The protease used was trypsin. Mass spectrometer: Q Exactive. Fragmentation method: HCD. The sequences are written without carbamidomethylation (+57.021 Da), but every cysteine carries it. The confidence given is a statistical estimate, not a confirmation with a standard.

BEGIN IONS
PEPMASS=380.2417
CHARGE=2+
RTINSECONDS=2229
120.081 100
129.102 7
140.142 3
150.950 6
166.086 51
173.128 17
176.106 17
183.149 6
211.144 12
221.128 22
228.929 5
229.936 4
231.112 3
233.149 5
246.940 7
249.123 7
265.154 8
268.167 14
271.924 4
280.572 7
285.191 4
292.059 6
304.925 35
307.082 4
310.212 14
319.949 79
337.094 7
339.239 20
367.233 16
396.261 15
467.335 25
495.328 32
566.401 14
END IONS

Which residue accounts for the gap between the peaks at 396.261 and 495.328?
Subtraction gives 99.067, which matches the residue mass of valine (V) (99.068).

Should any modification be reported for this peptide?
No, none.

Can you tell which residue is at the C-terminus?
F, phenylalanine.

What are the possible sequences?
1. KGPLVVF (fairly high)

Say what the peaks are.
120.08 imm F, 166.09 y1, 265.15 y2, 268.17 internal GPL, 310.21 internal PLV, 367.23 internal GPLV, 396.26 b4, 467.34 a5, 495.33 b5

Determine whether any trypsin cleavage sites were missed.
missed=1; after K1.

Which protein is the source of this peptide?
Large ribosomal subunit protein uL4y (RPL4D, P49691), residues 211 to 217; it is shared, with other genes numbering 4.